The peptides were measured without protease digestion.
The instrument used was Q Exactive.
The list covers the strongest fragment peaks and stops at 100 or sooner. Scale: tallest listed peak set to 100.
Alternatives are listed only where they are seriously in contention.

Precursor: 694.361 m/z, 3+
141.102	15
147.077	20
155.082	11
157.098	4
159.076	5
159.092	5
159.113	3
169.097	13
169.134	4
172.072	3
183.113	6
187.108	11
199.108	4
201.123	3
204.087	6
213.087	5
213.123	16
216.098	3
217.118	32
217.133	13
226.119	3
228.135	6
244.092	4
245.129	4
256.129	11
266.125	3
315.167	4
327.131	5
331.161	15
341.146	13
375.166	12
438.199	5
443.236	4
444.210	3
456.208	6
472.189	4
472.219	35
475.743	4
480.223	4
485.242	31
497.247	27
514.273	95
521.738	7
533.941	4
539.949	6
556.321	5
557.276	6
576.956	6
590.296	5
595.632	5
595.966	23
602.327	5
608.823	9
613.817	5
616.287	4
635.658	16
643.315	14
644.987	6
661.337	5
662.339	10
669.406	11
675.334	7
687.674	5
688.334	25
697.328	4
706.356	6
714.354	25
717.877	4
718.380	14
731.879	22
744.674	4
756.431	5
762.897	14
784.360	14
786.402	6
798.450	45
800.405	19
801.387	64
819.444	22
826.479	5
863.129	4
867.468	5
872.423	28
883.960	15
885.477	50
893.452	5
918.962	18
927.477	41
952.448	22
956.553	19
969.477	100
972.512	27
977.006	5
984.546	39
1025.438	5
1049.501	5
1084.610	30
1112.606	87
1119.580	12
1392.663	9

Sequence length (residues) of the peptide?
20 residues in total.

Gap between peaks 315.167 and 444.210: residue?
For a gap of 129.043, the match is glutamate (E), with residue mass 129.043.

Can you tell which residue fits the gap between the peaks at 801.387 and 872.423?
gap=71.036; residue=alanine (A); residue mass=71.037

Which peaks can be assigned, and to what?
| m/z | ion |
|---|---|
| 141.102 | PA-CO internal |
| 159.076 | SA internal |
| 159.113 | VS-CO internal |
| 169.097 | PA internal |
| 187.108 | VS internal |
| 226.119 | QP internal |
| 228.135 | b3 |
| 244.092 | y2-NH3 |
| 256.129 | PAS internal |
| 315.167 | b4 |
| 443.236 | RSAQ internal |
| 444.210 | b5 |
| 456.208 | PASAE internal |
| 485.242 | y9^2+ |
| 497.247 | y4-NH3 |
| 514.273 | y4 |
| 643.315 | y5 |
| 697.328 | y6-NH3 |
| 706.356 | y13^2+ |
| 714.354 | y6 |
| 762.897 | y14^2+ |
| 784.360 | y7-NH3 |
| 801.387 | y7 |
| 819.444 | y15^2+ |
| 826.479 | b8 |
| 872.423 | y8 |
| 883.960 | y16^2+ |
| 918.962 | y17-NH3^2+ |
| 927.477 | y17^2+ |
| 952.448 | y9-NH3 |
| 956.553 | a10 |
| 969.477 | y9 |
| 977.006 | y18^2+ |
| 984.546 | b10 |
| 1084.610 | a11 |
| 1112.606 | b11 |

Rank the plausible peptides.
GAVSELLRSAQPASAEPRQN
Confidence: 99%

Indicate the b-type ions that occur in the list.
b3, b4, b5, b8, b10 and b11.

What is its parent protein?
Talin-1 (Tln1, P26039, Mus musculus), residues 617 to 636.